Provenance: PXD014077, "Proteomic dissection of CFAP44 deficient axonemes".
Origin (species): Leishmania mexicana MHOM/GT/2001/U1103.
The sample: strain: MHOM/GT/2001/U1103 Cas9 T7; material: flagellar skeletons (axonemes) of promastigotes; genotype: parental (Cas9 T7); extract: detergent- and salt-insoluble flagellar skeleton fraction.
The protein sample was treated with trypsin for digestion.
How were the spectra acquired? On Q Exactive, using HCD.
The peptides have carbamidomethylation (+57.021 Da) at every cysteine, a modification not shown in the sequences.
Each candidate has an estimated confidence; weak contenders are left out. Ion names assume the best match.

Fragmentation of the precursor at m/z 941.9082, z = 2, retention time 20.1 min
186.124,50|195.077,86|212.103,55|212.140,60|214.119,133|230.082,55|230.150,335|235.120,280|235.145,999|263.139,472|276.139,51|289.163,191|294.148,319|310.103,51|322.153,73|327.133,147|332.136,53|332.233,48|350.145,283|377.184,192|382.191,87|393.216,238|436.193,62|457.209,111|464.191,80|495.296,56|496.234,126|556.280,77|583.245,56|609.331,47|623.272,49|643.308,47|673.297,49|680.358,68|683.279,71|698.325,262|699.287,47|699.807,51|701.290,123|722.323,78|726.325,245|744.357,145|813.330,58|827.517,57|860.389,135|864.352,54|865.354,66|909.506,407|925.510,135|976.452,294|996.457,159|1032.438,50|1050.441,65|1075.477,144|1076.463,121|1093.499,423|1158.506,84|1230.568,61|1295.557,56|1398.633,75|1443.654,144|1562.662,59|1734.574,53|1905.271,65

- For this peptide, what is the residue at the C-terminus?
  K, that is, lysine.

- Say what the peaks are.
  y2-CH4SO: 230.150
a2: 235.145
b2: 263.139
y2-H2O: 276.139
y2: 294.148
int(NPD): 327.133
b3: 377.184
y3-CH4SO: 393.216
y3: 457.209
int(NPDH): 464.191
y4-CH4SO: 556.280
b11-H2O 2+: 623.272
y5-CH4SO: 643.308
a6: 698.325
int(PDHPHD): 699.287
int(PHDTSY): 701.290
b6: 726.325
y6-CH4SO: 744.357
y14 2+: 860.389
b9: 1075.477
y9-CH4SO: 1093.499
b10-H2O: 1158.506
y10-CH4SO: 1230.568

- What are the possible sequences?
  YVNPDHPHDTSYYM(ox)K
Match confidence: 0.99
Also possible: n/a

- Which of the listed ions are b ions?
  b2, b3, b6 and b9.

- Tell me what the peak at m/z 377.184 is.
  The peak at m/z 377.184 is b3: the first 3 residues (YVN), charge 1+.

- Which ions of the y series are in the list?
  y2, y3 and y14.

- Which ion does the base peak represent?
  The peak at m/z 235.145 comes from a2, that is, the first 2 residues (YV), charge 1+, minus CO.